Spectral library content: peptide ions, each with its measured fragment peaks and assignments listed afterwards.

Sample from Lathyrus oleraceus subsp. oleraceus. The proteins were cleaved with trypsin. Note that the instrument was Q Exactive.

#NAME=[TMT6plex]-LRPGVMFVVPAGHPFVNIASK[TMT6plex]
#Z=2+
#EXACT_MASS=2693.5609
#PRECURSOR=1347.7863
No.|peak_mz|Int.|Ion
1|110.071|25.61|immonium H
2|120.081|2.96|immonium F
3|167.093|10.36|
4|176.160|3.42|
5|186.153|3.89|
6|188.160|4.49|
7|217.134|19.01|
8|219.149|3.08|
9|226.119|6.03|int. PAG
10|230.170|91.36|whole tag
11|235.119|5.67|
12|238.130|2.53|
13|245.128|24.69|
14|253.248|99.32|
15|254.150|5.73|int. PGV
16|255.255|100.00|
17|257.262|91.75|
18|259.268|76.27|
19|294.119|3.98|
20|315.258|11.49|a1
21|335.182|19.18|
22|342.270|2.67|
23|343.254|11.18|b1
24|344.197|13.48|int. PFV
25|361.187|3.40|int. FVN
26|363.178|16.63|int. PAGH
27|376.275|25.56|y1
28|432.233|3.05|
29|454.334|8.58|
30|457.334|27.39|
31|458.240|21.57|int. PFVN
32|462.247|4.06|
33|463.308|47.41|y2
34|482.329|19.85|b2-NH3
35|499.356|15.42|b2
36|515.808|6.85|
37|532.259|3.67|int. PGVMF
38|534.346|35.13|y3
39|543.327|5.59|
40|551.346|3.58|
41|571.324|7.91|int. PFVNI
42|579.305|2.66|
43|631.328|6.36|int. PGVMFV
44|636.404|9.55|b4-NH3
45|642.360|3.00|int. PFVNIA
46|647.430|17.26|y4
47|678.369|4.83|
48|706.368|3.55|
49|707.478|9.64|
50|724.501|4.14|a5
51|727.427|3.38|b12 2+
52|727.934|6.52|
53|735.472|12.77|b5-NH3
54|744.447|2.99|y5-NH3
55|752.497|2.59|b5
56|761.473|20.70|y5
57|774.466|2.76|
58|820.410|7.19|
59|844.486|4.31|b14 2+
60|855.542|2.61|a6
61|860.543|7.41|y6
62|866.509|14.45|b6-NH3
63|883.534|2.78|b6
64|933.496|2.98|
65|985.581|6.35|
66|1002.612|7.97|a7
67|1013.583|21.29|b7-NH3
68|1030.608|5.29|b7
69|1084.663|4.44|
70|1086.636|5.76|
71|1101.678|23.51|a8
72|1104.663|37.62|y8
73|1112.653|22.20|b8-NH3
74|1114.641|2.69|
75|1129.680|31.57|b8
76|1200.751|49.12|a9
77|1211.719|26.15|b9-NH3
78|1213.737|3.06|
79|1228.740|62.45|b9
80|1368.842|13.61|a11
81|1396.833|4.85|b11
82|1425.856|11.46|a12
83|1453.855|38.84|b12
84|1466.825|8.38|y12
85|1546.916|4.22|
86|1562.925|77.25|a13
87|1574.897|4.81|
88|1590.913|36.77|b13
89|1734.150|3.16|
90|1807.037|7.97|a15
91|1835.028|8.94|b15
92|1905.111|6.24|
93|1965.465|3.66|
94|2048.150|12.12|b17
95|2133.221|4.84|
96|2336.311|4.76|
97|2536.445|14.81|
98|2538.436|7.43|
99|2539.457|13.53|
100|2694.592|20.76|
Conf.: confident, 99%

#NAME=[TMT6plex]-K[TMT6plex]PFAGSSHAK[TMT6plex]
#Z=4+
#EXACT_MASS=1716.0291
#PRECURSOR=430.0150
No.|peak_mz|Int.|Ion
1|110.072|34.01|immonium H
2|136.076|1.81|
3|156.123|1.40|
4|173.150|4.54|
5|175.119|1.28|
6|186.153|3.86|
7|217.134|3.56|
8|229.167|1.29|
9|230.170|44.75|whole tag
10|245.128|1.39|
11|247.197|4.66|
12|248.181|4.49|
13|253.247|100.00|
14|255.251|59.52|
15|257.259|34.45|
16|259.269|24.21|
17|273.212|4.60|
18|277.764|1.03|
19|292.689|5.15|y3 2+
20|301.244|1.63|
21|309.244|2.08|
22|313.243|1.86|
23|316.165|1.60|int. PFA
24|330.270|1.61|
25|337.734|1.05|
26|342.744|1.44|b2 2+
27|351.733|1.29|
28|360.028|2.56|
29|365.237|1.07|
30|376.276|18.63|y1
31|386.260|1.48|
32|393.233|1.17|
33|404.316|1.06|
34|412.257|1.14|
35|412.759|1.73|
36|421.009|1.01|
37|432.312|2.72|
38|437.799|3.83|
39|447.282|2.05|
40|447.313|29.52|y2
41|448.804|1.53|
42|460.219|1.19|int. PFAGS
43|466.285|1.81|
44|508.820|1.31|
45|509.325|1.75|
46|514.818|1.52|b6-H2O 2+
47|515.319|2.24|
48|530.334|1.65|
49|552.839|2.26|
50|553.299|1.29|
51|558.337|2.87|b7-H2O 2+
52|559.432|12.19|a1
53|565.857|1.69|
54|584.372|1.51|y3
55|587.428|12.21|b1
56|758.434|1.89|y5
57|803.556|6.12|a3
58|815.464|1.28|y6
59|831.549|10.57|b3
60|864.619|1.66|
61|865.611|4.77|
62|902.587|9.43|b4
63|913.617|1.30|
64|959.606|18.04|b5
65|974.567|1.56|
66|978.594|10.74|
67|980.587|8.35|
68|1018.644|23.10|a6
69|1046.639|15.12|b6
70|1105.674|14.59|
71|1131.698|6.35|
72|1133.708|31.05|
73|1403.087|1.92|
74|1442.746|1.75|
75|1472.735|1.94|
76|1578.214|1.88|
Conf.: confident, 99%

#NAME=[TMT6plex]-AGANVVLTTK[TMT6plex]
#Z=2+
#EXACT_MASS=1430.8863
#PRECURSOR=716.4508
No.|peak_mz|Int.|Ion
1|110.071|2.61|
2|136.076|1.64|
3|169.097|1.05|
4|173.149|5.15|
5|176.160|1.43|
6|186.087|1.19|
7|186.124|1.26|
8|186.153|6.21|
9|188.160|4.15|
10|213.160|1.24|
11|214.119|1.12|
12|229.167|2.19|
13|230.170|51.86|whole tag
14|243.109|2.08|int. GAN
15|246.376|1.12|
16|247.197|1.13|
17|248.181|1.93|
18|253.247|100.00|
19|255.252|83.94|
20|257.264|58.20|
21|259.266|30.25|
22|273.212|8.59|a1
23|301.207|12.18|b1
24|307.588|1.00|
25|330.233|2.89|a2
26|330.270|1.13|
27|342.177|1.96|int. GANV
28|350.125|1.03|
29|358.229|12.63|b2
30|359.213|1.34|
31|372.165|1.26|
32|376.276|16.58|y1
33|396.187|1.40|
34|396.456|1.04|
35|401.271|8.68|a3
36|410.238|1.07|
37|413.216|1.11|
38|424.251|1.72|
39|429.266|10.10|b3
40|460.443|1.13|
41|470.238|1.45|
42|477.324|11.81|y2
43|515.314|7.04|a4
44|520.225|1.25|
45|542.304|2.41|
46|543.309|42.70|b4
47|571.348|1.36|
48|578.372|11.30|y3
49|605.324|1.72|
50|614.382|17.64|a5
51|641.384|1.52|
52|642.377|37.43|b5
53|659.614|1.27|
54|683.428|1.42|
55|691.455|16.25|y4
56|713.450|3.78|a6
57|724.416|1.67|b6-NH3
58|741.446|30.35|b6
59|790.524|9.53|y5
60|846.470|1.61|
61|854.529|14.67|b7
62|937.572|1.72|b8-H2O
63|955.578|4.11|b8
64|1131.695|2.36|y9
65|1229.891|2.02|
66|1232.756|2.29|
67|1268.852|2.66|
68|1274.777|4.82|
69|1276.781|11.85|
70|1280.819|1.99|
71|1337.129|2.20|
72|1431.894|28.71|precursor
Conf.: confident, 99%

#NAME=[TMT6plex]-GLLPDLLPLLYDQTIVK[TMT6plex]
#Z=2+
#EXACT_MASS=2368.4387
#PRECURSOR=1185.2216
No.|peak_mz|Int.|Ion
1|110.072|8.14|
2|112.573|3.08|
3|114.544|2.77|
4|117.443|3.00|
5|120.081|11.51|
6|123.884|2.98|
7|138.055|6.44|
8|142.445|3.73|
9|146.591|3.64|
10|147.747|3.98|
11|163.060|4.61|
12|173.150|6.34|
13|176.210|4.20|
14|176.358|5.34|
15|183.149|10.51|int. LP-CO
16|184.840|5.17|
17|189.848|6.02|
18|201.780|4.93|
19|204.086|6.51|
20|211.144|15.25|int. LP
21|213.087|13.60|int. PD
22|222.451|4.56|
23|230.170|44.36|whole tag
24|231.098|5.53|
25|235.119|6.63|
26|237.956|5.57|
27|238.808|4.26|
28|241.999|4.37|
29|253.247|89.79|
30|255.250|68.95|
31|257.260|27.76|
32|259.197|6.31|a1
33|259.264|16.97|
34|262.898|5.19|
35|275.225|6.32|
36|287.192|36.35|b1
37|305.324|5.13|
38|317.833|5.55|
39|324.227|11.79|int. LLP
40|326.171|23.36|int. LPD
41|332.135|7.09|
42|372.280|39.16|a2
43|376.275|44.26|y1
44|400.276|79.30|b2
45|423.654|7.48|
46|475.345|19.21|y2
47|485.364|24.45|a3
48|486.288|22.55|
49|498.793|7.29|
50|513.361|58.45|b3
51|725.438|100.00|b5
52|813.413|9.96|
53|825.466|16.54|
54|838.524|25.51|b6
55|878.057|9.12|
56|951.609|20.85|b7
57|1418.831|15.50|
58|1492.629|12.48|
59|1592.093|15.14|
60|1648.217|14.90|
Conf.: probable, 90%